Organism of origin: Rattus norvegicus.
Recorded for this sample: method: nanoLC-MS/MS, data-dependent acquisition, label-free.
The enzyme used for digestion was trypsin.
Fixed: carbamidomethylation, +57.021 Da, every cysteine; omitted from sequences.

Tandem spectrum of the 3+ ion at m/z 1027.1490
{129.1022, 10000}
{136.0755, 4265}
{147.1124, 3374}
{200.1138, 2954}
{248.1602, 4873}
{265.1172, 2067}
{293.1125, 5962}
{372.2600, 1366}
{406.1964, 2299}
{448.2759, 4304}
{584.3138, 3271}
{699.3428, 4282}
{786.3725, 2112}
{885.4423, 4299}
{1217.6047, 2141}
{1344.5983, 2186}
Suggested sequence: (+43.01)-RDGVLDSVTDQDSKDSTYSMSSTLSLTK
Assignment confidence: toss-up, 40%
Not ruled out: none of these (toss-up, 60%)
Annotation:
mz,ion
129.1022,y1-H2O
136.0755,imm(Y)
147.1124,y1
200.1138,b1
248.1602,y2
265.1172,internal-TY
448.2759,y4
584.3138,b5
699.3428,b6
786.3725,b7
885.4423,b8
1217.6047,y11
1344.5983,b12